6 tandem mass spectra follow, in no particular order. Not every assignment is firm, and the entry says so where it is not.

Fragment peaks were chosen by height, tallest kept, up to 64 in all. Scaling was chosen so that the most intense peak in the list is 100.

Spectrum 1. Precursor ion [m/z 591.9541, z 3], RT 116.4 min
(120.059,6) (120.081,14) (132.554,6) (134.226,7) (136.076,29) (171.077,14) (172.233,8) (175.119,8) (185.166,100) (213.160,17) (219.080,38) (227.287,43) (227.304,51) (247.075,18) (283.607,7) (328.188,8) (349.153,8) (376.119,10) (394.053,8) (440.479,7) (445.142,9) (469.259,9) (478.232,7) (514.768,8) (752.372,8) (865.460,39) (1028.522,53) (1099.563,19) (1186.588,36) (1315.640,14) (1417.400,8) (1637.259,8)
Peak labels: 175.119 -> y(1) +R, 469.259 -> y(3) +FF, 752.372 -> y(6) +T[Dehydrated]AE, 865.460 -> y(7) +L, 1028.522 -> y(8) +Y, 514.768 -> y(8)²⁺, 1099.563 -> y(9) +A, 1186.588 -> y(10) +S, 1315.640 -> y(11) +E, 213.160 -> b(2) +LV, 328.188 -> b(3) +D, 185.166 -> a(2), 219.080 -> internal-DM-CO, 247.075 -> internal-DM, 376.119 -> internal-DME, 120.081 -> immonium F, 136.076 -> immonium Y
Top hit: LVDMESAYLT[Dehydrated]AEFFR (toss-up, 55%); alternatively LVDMESAYLTAE[Dehydrated]FFR (long shot, 30%)
The site of the modification is ambiguous.

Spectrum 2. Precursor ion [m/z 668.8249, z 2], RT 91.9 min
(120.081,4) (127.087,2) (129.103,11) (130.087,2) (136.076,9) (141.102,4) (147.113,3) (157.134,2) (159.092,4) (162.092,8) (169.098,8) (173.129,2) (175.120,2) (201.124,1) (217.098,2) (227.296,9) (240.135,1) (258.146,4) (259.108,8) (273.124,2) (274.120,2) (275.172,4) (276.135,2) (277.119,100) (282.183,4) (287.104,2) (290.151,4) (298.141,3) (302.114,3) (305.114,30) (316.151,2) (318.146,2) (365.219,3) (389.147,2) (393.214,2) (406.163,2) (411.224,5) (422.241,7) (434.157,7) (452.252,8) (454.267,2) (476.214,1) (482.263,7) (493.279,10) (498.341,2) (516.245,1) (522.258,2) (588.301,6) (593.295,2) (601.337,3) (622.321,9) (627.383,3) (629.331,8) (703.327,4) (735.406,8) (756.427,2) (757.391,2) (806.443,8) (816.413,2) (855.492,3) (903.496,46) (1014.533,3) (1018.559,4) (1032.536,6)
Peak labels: 147.113 -> y(1) +K, 275.172 -> y(2) +Q, 422.241 -> y(3) +F, 493.279 -> y(4) +A, 622.321 -> y(5) +E, 735.406 -> y(6) +I, 806.443 -> y(7) +A, 903.496 -> y(8) +P, 452.252 -> y(8)²⁺, 1032.536 -> y(9) +E, 305.114 -> b(2) +[Delta:H(2)C(2)]-DY, 434.157 -> b(3) +E, 129.103 -> y(1)-H2O, 130.087 -> y(1)-NH3, 258.146 -> y(2)-NH3, 1014.533 -> y(9)-H2O, 287.104 -> b(2)-H2O, 277.119 -> a(2), 406.163 -> a(3), 141.102 -> internal-PA-CO, 169.098 -> internal-PA, 276.135 -> internal-FQ, 282.183 -> internal-PAI, 298.141 -> internal-EPA, 411.224 -> internal-EPAI, 476.214 -> internal-EAFQ, 482.263 -> internal-PAIEA, 629.331 -> internal-PAIEAF, 120.081 -> immonium F, 136.076 -> immonium Y
Top hit: [Delta:H(2)C(2)]-DYEPAIEAFQK (likely, 80%)

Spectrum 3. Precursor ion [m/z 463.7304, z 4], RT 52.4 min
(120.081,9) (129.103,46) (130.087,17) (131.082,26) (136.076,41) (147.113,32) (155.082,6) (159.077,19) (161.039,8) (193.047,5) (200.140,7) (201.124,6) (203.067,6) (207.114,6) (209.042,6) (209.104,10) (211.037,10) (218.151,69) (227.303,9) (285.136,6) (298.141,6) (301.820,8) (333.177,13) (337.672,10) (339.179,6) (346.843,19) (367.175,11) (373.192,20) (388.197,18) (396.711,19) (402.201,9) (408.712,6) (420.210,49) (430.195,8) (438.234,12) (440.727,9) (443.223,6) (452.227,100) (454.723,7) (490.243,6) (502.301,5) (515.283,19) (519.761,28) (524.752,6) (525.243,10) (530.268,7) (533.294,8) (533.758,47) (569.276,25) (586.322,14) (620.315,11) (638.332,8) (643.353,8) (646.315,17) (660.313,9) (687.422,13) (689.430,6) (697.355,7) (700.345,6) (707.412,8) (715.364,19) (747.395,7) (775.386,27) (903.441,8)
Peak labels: no ion series assigned
Top hit: unknown

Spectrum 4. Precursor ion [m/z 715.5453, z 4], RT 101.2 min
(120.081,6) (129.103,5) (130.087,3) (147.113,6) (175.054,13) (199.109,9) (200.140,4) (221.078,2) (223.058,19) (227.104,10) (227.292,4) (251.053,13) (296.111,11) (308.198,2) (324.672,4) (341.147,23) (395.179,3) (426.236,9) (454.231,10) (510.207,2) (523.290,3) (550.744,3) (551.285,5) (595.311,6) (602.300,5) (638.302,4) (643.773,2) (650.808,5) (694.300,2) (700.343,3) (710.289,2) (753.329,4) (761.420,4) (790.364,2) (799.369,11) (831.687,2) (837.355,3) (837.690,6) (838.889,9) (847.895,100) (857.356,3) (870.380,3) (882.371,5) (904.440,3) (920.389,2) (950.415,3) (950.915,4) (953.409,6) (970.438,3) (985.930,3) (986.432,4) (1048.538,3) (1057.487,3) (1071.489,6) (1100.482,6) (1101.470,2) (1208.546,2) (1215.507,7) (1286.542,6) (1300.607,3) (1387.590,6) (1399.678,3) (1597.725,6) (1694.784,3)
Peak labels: 147.113 -> y(1) +K, 296.111 -> y(2) +C[Methylthio], 710.289 -> y(6), 857.356 -> y(7) +F, 970.438 -> y(8) +L, 1071.489 -> y(9) +T, 1208.546 -> y(10) +H, 950.415 -> y(16)²⁺, 985.930 -> y(17)²⁺ +A, 837.355 -> y(22)³⁺, 870.380 -> y(23)³⁺ +V, 251.053 -> b(2) +TC[Methylthio], 129.103 -> y(1)-H2O, 130.087 -> y(1)-NH3, 953.409 -> y(8)-NH3, 838.889 -> y(14)-NH3²⁺, 223.058 -> a(2), 120.081 -> immonium F, 837.690 -> y(22)³⁺+i, 950.915 -> y(16)²⁺+i, 986.432 -> y(17)²⁺+i
Top hit: TC[Methylthio]VADESHAGC[Methylthio]EK[Formyl]SLHTLFGDELC[Methylthio]K (long shot, 30%); alternatively TC[Methylthio]VADESHAGC[Methylthio]EKS[Formyl]LHTLFGDELC[Methylthio]K (long shot, 10%)
The site of the modification is ambiguous.

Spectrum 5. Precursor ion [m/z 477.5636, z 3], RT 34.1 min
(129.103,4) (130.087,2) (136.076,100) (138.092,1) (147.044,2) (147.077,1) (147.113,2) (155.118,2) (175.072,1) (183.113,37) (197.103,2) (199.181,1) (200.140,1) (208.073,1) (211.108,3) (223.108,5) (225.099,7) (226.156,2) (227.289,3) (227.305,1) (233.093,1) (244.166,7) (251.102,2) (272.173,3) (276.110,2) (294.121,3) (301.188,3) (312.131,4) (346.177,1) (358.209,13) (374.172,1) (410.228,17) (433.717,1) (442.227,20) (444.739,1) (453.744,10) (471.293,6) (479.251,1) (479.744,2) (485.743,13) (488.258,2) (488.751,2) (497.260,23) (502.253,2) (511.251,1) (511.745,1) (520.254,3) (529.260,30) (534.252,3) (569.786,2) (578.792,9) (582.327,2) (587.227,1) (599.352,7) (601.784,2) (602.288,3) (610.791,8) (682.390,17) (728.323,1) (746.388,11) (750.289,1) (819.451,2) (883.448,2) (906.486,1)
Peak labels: 147.113 -> y(1) +K, 244.166 -> y(2) +P, 301.188 -> y(3) +G, 358.209 -> y(4) +G, 471.293 -> y(5) +L, 599.352 -> y(6) +Q, 746.388 -> y(7) +M[Oxidation], 883.448 -> y(8) +H, 442.227 -> y(8)²⁺, 485.743 -> y(9)²⁺ +S, 529.260 -> y(10)²⁺ +S, 610.791 -> y(11)²⁺ +Y, 211.108 -> b(2) +[Glu->pyro-Glu]-EV, 374.172 -> b(3) +Y, 129.103 -> y(1)-H2O, 130.087 -> y(1)-NH3, 226.156 -> y(2)-H2O, 582.327 -> y(6)-NH3, 682.390 -> y(7)-CH4SO, 819.451 -> y(8)-CH4SO, 410.228 -> y(8)-CH4SO²⁺, 433.717 -> y(8)-NH3²⁺, 906.486 -> y(9)-CH4SO, 453.744 -> y(9)-CH4SO²⁺, 497.260 -> y(10)-CH4SO²⁺, 520.254 -> y(10)-H2O²⁺, 578.792 -> y(11)-CH4SO²⁺, 601.784 -> y(11)-H2O²⁺, 183.113 -> a(2), 346.177 -> a(3), 147.077 -> internal-SS-CO, 175.072 -> internal-SS, 197.103 -> internal-SH-CO, 223.108 -> internal-YS-CO, 225.099 -> internal-SH, 233.093 -> internal-YS-H2O, 251.102 -> internal-YS, 294.121 -> internal-SSH-H2O, 312.131 -> internal-SSH, 136.076 -> immonium Y, 602.288 -> y(11)-H2O²⁺+i
Top hit: [Glu->pyro-Glu]-EVYSSHM[Oxidation]QLGGPK (likely, 70%)

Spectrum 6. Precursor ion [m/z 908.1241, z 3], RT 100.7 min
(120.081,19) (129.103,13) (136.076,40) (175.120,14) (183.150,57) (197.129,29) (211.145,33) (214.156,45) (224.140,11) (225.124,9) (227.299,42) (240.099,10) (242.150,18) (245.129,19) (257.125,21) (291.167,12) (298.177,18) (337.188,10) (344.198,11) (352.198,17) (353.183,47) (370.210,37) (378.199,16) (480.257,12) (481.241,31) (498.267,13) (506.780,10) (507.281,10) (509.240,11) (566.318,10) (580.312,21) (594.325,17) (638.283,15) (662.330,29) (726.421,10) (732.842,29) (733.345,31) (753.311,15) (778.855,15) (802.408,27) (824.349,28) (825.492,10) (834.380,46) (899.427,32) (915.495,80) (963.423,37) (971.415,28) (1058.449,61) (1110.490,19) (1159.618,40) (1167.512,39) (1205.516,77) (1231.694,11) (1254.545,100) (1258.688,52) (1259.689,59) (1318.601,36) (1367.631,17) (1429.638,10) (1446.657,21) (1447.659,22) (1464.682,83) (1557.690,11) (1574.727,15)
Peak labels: 175.120 -> y(1) +R, 662.330 -> y(5), 834.380 -> y(7) +GD, 963.423 -> y(8) +E, 1110.490 -> y(9) +F, 1167.512 -> y(10) +G, 1254.545 -> y(11) +S, 1367.631 -> y(12) +I, 1464.682 -> y(13) +P, 732.842 -> y(13)²⁺, 802.408 -> b(7), 915.495 -> b(8) +I, 506.780 -> b(9)²⁺ +P, 1159.618 -> b(10) +F, 580.312 -> b(10)²⁺, 1258.688 -> b(11) +V, 1447.659 -> y(13)-NH3, 498.267 -> b(9)-NH3²⁺, 129.103 -> a(2), 183.150 -> internal-IP-CO, 197.129 -> internal-VP, 211.145 -> internal-IP, 245.129 -> internal-PF, 298.177 -> internal-PIS, 344.198 -> internal-PFV, 726.421 -> internal-PDK[Dimethyl]IPF, 120.081 -> immonium F, 136.076 -> immonium Y, 507.281 -> b(9)²⁺+i, 733.345 -> y(13)²⁺+i, 1259.689 -> b(11)+i
Top hit: VGYNPDK[Dimethyl]IPFVPISGFEGDNMIER (likely, 80%)

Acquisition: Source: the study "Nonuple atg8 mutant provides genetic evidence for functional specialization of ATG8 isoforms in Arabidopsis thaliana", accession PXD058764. The sample material stems from Arabidopsis thaliana. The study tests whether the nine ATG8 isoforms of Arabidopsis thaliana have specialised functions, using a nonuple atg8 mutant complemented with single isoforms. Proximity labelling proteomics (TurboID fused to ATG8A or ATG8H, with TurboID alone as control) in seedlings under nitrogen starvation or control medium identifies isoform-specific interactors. Recorded for this sample: strain: Col-0; material: seedlings, 7-day-old; extract: streptavidin pull-down of biotinylated proteins, on-bead trypsin digest. The proteins were cleaved with trypsin. Instrument: Orbitrap Exploris 480; fragmentation: HCD.